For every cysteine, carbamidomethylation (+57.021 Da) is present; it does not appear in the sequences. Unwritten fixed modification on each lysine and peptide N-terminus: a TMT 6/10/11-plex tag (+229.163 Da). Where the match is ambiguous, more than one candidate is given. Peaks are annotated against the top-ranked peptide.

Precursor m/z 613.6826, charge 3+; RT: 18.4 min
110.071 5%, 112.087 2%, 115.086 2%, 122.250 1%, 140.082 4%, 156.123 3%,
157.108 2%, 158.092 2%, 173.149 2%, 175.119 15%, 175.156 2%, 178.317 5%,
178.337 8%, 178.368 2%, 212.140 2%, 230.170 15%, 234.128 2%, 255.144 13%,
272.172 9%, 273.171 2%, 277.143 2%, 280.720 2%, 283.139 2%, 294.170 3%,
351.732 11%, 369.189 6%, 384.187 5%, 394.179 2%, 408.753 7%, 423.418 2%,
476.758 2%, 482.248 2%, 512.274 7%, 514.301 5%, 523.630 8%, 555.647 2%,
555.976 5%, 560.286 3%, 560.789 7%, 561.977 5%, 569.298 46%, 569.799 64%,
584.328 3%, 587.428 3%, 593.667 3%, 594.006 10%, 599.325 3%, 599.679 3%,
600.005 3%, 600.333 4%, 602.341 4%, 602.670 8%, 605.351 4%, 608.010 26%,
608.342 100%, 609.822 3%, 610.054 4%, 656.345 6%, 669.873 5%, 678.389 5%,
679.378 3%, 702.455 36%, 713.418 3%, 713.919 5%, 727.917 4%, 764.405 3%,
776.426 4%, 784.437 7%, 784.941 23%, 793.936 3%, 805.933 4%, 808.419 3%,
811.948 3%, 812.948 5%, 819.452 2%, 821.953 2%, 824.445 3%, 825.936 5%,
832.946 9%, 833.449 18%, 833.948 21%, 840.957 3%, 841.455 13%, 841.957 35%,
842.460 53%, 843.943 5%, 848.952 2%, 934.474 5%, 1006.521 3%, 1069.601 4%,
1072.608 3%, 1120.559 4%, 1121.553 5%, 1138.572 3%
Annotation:
ion	m/z
immonium R-NH3	112.087
y1-H2O+	157.108
y1-NH3+	158.092
y1+	175.119
intact tag	230.170
y2-NH3+	255.144
y2+	272.172
b2++	351.732
y3-NH3+	369.189
b3++	408.753
NPNR internal	482.248
y9++	512.274
b5++	514.301
y10-NH3++	560.789
y10++	569.298
y10++ M+1	569.799
b1+	587.428
y5+	599.325
p-NH3+++	608.010
y6+	656.345
b2+	702.455
b10++	784.437
b11-NH3++	824.445
y9-NH3+	1006.521
y10-NH3+	1120.559
Rank 1: KDNPNRGNVNPR
Posterior probability: 99%
Mods: only the fixed ones | Theoretical neutral mass: 1838.0277 Da | Matched intensity: 38% | Stretches of unproven order: P4-N5, N8-N10

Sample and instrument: This one is from Homo sapiens. The sample: material: cultured cells. Digestion of the proteins employed trypsin. Instrument used: Orbitrap Fusion Lumos. Fragmentation used: HCD.